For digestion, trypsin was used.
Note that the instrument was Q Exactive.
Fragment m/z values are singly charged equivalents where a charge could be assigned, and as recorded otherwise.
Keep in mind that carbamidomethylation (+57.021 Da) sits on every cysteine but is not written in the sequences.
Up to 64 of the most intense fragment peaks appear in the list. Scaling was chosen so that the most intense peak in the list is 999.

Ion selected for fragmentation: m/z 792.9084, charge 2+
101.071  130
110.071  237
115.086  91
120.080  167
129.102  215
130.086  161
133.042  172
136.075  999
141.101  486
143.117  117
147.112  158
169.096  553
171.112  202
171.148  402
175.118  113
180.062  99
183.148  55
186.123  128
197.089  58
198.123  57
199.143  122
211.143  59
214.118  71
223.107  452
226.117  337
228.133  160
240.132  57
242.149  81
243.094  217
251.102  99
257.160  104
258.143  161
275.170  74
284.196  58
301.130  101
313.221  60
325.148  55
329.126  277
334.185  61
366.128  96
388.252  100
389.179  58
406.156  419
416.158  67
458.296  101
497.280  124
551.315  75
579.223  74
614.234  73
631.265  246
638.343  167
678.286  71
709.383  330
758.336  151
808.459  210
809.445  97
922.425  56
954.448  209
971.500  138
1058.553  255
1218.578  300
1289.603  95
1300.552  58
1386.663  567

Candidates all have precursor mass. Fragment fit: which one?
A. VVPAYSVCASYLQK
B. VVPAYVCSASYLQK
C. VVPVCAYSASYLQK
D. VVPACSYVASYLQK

(D)
Number of matched b and y ions: 10 for A, 10 for B, 9 for C and 12 for D.

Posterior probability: 99%
Peak assignments:
immonium Q 101.07
y1-H2O 129.10
y1-NH3 130.09
immonium C(cam) 133.04
immonium Y 136.08
y1 147.11
a2 171.15
b2 199.14
y2-H2O 257.16
y2-NH3 258.14
y2 275.17
int. PAC 329.13
y3 388.25
int. PACS 416.16
y4 551.32
int. PACSY 579.22
y5 638.34
int. PACSYV 678.29
y6 709.38
y7 808.46
y9 1058.55
y10 1218.58
y11 1289.60
y12 1386.66